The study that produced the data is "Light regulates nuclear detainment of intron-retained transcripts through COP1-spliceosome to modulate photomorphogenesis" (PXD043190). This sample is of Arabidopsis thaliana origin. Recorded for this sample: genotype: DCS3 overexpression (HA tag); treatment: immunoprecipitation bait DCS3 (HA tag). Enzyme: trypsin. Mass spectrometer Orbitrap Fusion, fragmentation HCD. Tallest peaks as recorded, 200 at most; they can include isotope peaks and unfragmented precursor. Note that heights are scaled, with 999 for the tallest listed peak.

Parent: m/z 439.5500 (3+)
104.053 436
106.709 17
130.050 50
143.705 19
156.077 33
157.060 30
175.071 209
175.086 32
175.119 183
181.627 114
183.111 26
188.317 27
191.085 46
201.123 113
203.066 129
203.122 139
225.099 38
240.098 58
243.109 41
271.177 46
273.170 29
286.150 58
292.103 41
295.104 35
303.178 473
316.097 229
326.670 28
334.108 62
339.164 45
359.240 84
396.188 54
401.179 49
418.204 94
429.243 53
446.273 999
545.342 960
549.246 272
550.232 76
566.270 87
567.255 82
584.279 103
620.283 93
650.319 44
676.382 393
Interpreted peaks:
175.119: y1
303.178: y2
418.204: y3
549.246: y4
620.283: y5
243.109: b2
584.279: b6
286.150: y2-NH3
401.179: y3-NH3
225.099: b2-H2O
339.164: b3-NH3
396.188: b4-NH3
566.270: b6-H2O
567.255: b6-NH3
104.053: imm. M
Peptide: QNIGGNLAMDQR 0.99
PTMs: none; Chemical formula: C52H89N19O19S; Calculated mass: 1315.6303 Da; Precursor mass error: -1.6 ppm; Bond coverage: 7 of 11; Measured neutral mass: 1315.628 Da; Order taken from the database: Q1-N2, I3-N6
Probable co-eluting peptide: DSMVSALR/2 at m/z 439.72, with b2 203.066, b3 334.108, y3 359.240, y4 446.273, y5 545.342, y6 676.382